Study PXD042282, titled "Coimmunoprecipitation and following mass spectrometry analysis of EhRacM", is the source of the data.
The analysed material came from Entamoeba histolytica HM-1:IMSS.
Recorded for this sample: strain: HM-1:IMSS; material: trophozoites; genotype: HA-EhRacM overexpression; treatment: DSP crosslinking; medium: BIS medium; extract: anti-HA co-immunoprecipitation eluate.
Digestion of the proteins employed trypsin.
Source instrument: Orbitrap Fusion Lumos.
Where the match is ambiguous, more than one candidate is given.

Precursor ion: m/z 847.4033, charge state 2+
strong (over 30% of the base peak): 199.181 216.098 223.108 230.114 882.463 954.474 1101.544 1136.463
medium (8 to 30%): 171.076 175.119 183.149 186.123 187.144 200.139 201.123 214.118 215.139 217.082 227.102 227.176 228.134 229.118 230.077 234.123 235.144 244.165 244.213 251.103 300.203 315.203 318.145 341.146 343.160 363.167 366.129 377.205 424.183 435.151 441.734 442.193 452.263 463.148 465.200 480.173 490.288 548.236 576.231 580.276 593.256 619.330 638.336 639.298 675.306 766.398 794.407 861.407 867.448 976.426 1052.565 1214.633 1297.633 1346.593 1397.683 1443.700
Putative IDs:
1) SYDNLFSTFELTEK - 99%
Error: +2.2 ppm
Matched intensity: 35%
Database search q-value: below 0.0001
Protein: Uncharacterized protein (EHI_074130, C4M302)
Residues: 292-305
Species: Entamoeba histolytica
Precursor neutral mass: 1692.792 Da
Order taken from the database: S1-Y2, T12-K14
Peak assignments:
* 377.205 = y3 +TEK
* 490.288 = y4 +L
* 619.330 = y5 +E
* 766.398 = y6 +F
* 867.448 = y7 +T
* 954.474 = y8 +S
* 1101.544 = y9 +F
* 1214.633 = y10 +L
* 1443.700 = y12 +DN
* 251.103 = b2 +SY
* 366.129 = b3 +D
* 480.173 = b4 +N
* 593.256 = b5 +L
* 463.148 = b4-NH3
* 576.231 = b5-NH3
* 223.108 = a2
* 343.160 = internal-DNL
* 465.200 = internal-STFE
Further peaks fit a co-eluting peptide: LITNFPENTITDEGIPFWHAPK (3+), giving b2 227.176, y2 244.165, y3 315.203, y4 452.263, y5 638.336, y7 882.463, y9 1052.565, y12 1397.683